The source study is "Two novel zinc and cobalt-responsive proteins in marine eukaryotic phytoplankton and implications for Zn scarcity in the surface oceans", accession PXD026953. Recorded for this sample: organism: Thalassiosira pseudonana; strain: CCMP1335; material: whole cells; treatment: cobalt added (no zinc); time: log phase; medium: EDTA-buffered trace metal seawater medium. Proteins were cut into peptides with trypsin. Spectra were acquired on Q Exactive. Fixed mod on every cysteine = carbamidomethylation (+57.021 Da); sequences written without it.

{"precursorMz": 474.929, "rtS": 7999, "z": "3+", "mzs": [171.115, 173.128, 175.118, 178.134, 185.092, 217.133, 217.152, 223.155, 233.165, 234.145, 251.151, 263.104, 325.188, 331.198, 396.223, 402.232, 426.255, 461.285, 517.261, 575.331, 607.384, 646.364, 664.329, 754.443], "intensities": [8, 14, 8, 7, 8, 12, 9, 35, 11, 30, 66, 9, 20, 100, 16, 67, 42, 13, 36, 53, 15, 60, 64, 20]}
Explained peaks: 234.145 y2 +SK | 331.198 y3 +P | 402.232 y4 +A | 517.261 y5 +D | 664.329 y6 +F | 251.151 b2 +HI | 461.285 b4 +PL | 575.331 b5 +N | 646.364 b6 +A | 223.155 a2 | 185.092 int PS | 263.104 int FD | 325.188 int PLN | 396.223 int PLNA
Top hit: HIPLNALFDAPSK, 0.99
PTMs: none; Formula: C66H103N17O18; Share of listed intensity explained: 80%; Cleavages seen: 9 of 12; Observed mass: 1421.765 Da